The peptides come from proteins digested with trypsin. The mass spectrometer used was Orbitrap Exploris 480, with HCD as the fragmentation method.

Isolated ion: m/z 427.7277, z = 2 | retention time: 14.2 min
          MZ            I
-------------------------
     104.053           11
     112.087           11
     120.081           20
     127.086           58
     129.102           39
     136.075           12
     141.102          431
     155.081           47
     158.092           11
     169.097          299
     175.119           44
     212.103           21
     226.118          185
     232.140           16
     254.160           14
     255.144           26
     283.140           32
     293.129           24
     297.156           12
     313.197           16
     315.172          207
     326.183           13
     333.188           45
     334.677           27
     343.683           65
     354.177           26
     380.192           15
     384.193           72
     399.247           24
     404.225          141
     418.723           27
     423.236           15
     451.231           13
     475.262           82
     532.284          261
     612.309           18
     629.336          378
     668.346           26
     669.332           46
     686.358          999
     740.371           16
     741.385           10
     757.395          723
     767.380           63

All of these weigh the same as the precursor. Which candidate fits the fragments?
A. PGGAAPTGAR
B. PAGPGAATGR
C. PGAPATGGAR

B: PAGPGAATGR. Counting the matched b and y ions gives 8 for A, 15 for B and 7 for C.

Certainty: 99%
Peak labels: 112.087 -> immonium R-NH3; 127.086 -> internal GP-CO; 141.102 -> a2; 155.081 -> internal GP; 158.092 -> y1-NH3; 169.097 -> b2; 175.119 -> y1; 212.103 -> internal GPG; 226.118 -> b3; 232.140 -> y2; 283.140 -> internal AGPG; 297.156 -> internal PGAA; 315.172 -> y7²⁺; 333.188 -> y3; 334.677 -> y8-H2O²⁺; 343.683 -> y8²⁺; 380.192 -> b5; 404.225 -> y4; 418.723 -> prec-H2O²⁺; 423.236 -> a6; 451.231 -> b6; 475.262 -> y5; 532.284 -> y6; 612.309 -> y7-NH3; 629.336 -> y7; 668.346 -> y8-H2O; 669.332 -> y8-NH3; 686.358 -> y8; 740.371 -> y9-NH3; 757.395 -> y9